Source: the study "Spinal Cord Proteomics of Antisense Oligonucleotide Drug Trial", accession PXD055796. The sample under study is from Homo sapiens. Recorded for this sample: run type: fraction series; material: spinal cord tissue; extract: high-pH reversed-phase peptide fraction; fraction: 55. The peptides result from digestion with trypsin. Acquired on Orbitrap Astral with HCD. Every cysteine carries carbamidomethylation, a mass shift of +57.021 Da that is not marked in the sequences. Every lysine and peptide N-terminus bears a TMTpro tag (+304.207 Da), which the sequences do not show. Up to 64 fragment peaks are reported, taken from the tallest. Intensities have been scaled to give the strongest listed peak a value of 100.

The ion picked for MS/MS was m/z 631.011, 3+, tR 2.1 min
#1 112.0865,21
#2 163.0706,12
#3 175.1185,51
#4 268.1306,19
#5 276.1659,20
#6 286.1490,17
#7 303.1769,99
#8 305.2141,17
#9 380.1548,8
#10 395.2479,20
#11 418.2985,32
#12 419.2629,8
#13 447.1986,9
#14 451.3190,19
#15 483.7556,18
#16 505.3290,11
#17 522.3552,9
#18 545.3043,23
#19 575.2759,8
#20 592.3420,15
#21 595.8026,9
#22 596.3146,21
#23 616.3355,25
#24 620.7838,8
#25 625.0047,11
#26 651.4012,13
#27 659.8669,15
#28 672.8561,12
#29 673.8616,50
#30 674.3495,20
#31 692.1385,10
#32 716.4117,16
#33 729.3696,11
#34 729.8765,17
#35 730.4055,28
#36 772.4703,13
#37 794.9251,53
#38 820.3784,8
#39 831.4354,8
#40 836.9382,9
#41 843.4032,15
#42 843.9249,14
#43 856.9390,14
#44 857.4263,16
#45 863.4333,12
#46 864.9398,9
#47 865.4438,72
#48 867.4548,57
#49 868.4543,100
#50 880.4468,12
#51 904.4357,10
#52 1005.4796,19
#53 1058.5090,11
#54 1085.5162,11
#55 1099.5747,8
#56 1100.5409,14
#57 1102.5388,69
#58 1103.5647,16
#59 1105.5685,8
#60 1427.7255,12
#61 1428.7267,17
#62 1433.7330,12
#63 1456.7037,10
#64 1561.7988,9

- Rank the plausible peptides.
  LSQRPTTEELEQR (prob. 0.99)

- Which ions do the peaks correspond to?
  - 303.1769: y2
- 1102.5388: y9
- 794.9251: b11^2
- 175.1185: y1
- 673.8616: b9^2
- 418.2985: b1
- 730.4055: b10^2
- 545.3043: y4
- 112.0865: immonium R-NH3
- 674.3495: y5
- 395.2479: b4^2
- 1005.4796: y8
- 305.2141: cleaved tag
- 286.1490: y2-NH3
- 772.4703: b4-NH3
- 505.3290: b2
- 1085.5162: y9-NH3
- 625.0047: parent-H2O^3
- 904.4357: y7
- 1456.7037: y12-NH3

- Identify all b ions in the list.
  b1, b2, b4, b9, b10 and b11.

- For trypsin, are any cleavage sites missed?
  None were missed.